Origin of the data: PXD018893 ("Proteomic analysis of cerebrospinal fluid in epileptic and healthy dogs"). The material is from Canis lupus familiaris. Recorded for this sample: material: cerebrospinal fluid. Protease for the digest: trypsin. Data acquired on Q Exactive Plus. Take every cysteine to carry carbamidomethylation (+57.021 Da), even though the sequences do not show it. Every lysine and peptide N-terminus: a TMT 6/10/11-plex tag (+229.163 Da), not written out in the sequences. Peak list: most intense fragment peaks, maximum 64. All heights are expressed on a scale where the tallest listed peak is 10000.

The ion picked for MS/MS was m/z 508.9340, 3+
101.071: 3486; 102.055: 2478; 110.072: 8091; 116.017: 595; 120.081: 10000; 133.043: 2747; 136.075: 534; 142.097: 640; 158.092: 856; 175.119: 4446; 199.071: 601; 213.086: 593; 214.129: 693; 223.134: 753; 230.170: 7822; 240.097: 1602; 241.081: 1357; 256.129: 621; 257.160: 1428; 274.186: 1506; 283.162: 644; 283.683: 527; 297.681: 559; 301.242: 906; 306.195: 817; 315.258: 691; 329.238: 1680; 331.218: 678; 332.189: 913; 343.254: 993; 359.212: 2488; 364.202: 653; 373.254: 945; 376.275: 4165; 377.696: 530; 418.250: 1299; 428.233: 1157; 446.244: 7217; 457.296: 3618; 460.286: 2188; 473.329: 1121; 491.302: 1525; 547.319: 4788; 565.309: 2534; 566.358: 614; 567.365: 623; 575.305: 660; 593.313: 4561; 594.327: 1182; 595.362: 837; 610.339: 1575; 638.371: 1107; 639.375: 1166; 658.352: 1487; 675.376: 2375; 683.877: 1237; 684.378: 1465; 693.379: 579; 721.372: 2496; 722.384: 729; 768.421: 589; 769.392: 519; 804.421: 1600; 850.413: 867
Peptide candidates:
#1 ESFQEQSSVVR, 0.99
Modifications: only the fixed ones
Elemental formula: C62[13C]4H106N17[15N]O23
Calculated mass: 1523.7783 Da
Error: +1.2 ppm
Explained intensity: 56%
Backbone bonds with an ion: 10 of 10
Order not shown by the fragments: none
Fragment matches:
* 175.119 = y1
* 274.186 = y2
* 373.254 = y3
* 460.286 = y4
* 547.319 = y5
* 675.376 = y6
* 804.421 = y7
* 359.212 = b1
* 446.244 = b2
* 593.313 = b3
* 721.372 = b4
* 850.413 = b5
* 158.092 = y1-NH3
* 257.160 = y2-NH3
* 658.352 = y6-NH3
* 428.233 = b2-H2O
* 575.305 = b3-H2O
* 331.218 = a1
* 418.250 = a2
* 693.379 = a4
* 101.071 = Imm-Q
* 102.055 = Imm-E
* 120.081 = Imm-F
* 230.170 = cleaved tag